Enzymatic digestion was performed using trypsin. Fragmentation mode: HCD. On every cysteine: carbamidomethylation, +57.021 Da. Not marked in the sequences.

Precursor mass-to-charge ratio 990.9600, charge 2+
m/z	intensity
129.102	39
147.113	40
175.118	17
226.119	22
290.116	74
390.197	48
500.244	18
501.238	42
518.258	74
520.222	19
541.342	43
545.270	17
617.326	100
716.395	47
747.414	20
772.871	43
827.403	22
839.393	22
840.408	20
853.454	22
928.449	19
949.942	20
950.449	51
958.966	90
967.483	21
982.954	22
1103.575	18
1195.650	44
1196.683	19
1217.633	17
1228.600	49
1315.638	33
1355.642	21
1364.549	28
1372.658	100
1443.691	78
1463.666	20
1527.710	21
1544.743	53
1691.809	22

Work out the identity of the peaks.
- y1 +K, 147.11
- y3 +NE, 390.20
- y4 +Q, 518.26
- y5 +V, 617.33
- y6 +V, 716.40
- y7 +H, 853.45
- y8 +N, 967.48
- y10 +NF, 1228.60
- y11 +S, 1315.64
- y12 +G, 1372.66
- y13 +A, 1443.69
- y14 +T, 1544.74
- y14^2+, 772.87
- y15 +F, 1691.81
- b3 +AAM[Oxidation], 290.12
- b14, 1463.67
- y1-18, 129.10
- y4-18, 500.24
- y4-17, 501.24
- y12-17, 1355.64
- y14-17, 1527.71
- b3-64, 226.12
- b5-18, 520.22
- b6-64, 545.27
- prec-64^2+, 958.97

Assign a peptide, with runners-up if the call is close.
AAM[Oxidation]FTAGSNFNHVVQNEK - near certain

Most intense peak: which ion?
The ion observed at m/z 617.326 is y5. It represents the last 5 residues (VQNEK), charge 1+.